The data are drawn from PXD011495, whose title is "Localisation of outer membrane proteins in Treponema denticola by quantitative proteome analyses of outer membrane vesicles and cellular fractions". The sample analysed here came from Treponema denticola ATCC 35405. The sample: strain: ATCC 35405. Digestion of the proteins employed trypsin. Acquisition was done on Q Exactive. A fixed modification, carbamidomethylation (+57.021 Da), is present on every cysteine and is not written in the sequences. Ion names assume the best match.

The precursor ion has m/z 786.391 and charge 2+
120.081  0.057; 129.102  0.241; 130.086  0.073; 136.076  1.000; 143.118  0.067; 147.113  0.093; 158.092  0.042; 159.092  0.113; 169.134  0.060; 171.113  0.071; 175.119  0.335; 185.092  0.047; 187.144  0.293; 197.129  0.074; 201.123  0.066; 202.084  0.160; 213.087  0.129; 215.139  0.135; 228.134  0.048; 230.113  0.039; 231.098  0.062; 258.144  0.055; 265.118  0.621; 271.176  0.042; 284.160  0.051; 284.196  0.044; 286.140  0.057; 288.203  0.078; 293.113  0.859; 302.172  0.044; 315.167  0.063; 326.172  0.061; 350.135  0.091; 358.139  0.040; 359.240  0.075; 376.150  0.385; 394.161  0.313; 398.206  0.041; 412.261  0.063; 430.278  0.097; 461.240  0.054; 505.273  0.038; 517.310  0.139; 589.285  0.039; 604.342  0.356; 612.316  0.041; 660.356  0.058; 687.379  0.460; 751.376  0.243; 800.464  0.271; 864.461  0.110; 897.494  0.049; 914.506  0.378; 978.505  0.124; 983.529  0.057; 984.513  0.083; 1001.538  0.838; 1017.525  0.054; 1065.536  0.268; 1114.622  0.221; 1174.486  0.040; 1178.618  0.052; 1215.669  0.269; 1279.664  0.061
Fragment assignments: 175.119 -> y1 +R | 288.203 -> y2 +L | 359.240 -> y3 +A | 430.278 -> y4 +A | 517.310 -> y5 +S | 604.342 -> y6 +S | 751.376 -> y7 +M(+15.99) | 864.461 -> y8 +L | 978.505 -> y9 +N | 1065.536 -> y10 +S | 1178.618 -> y11 +L | 1279.664 -> y12 +T | 293.113 -> b2 +YE | 394.161 -> b3 +T | 158.092 -> y1-NH3 | 271.176 -> y2-NH3 | 687.379 -> y7-CH4SO | 800.464 -> y8-CH4SO | 914.506 -> y9-CH4SO | 1001.538 -> y10-CH4SO | 1114.622 -> y11-CH4SO | 1215.669 -> y12-CH4SO | 376.150 -> b3-H2O | 265.118 -> a2 | 187.144 -> internal TL-CO | 197.129 -> internal TL-H2O | 201.123 -> internal LS | 202.084 -> internal SN | 213.087 -> internal ET-H2O | 215.139 -> internal TL | 228.134 -> internal NL | 230.113 -> internal SAA | 231.098 -> internal ET | 284.160 -> internal TLS-H2O | 302.172 -> internal TLS | 315.167 -> internal LSN | 136.076 -> immonium Y
What it could be:
1. YETLSNLM(+15.99)SSAALR	0.99
Mods: oxidation on M8 | Formula: C66H110N18O24S | From protein: Treponemal membrane protein, putative (TDE_2432, Q73JI6) | Organism: Treponema denticola | Precursor neutral mass: 1570.767 Da | Order not fixed by the main ion series: Y1-E2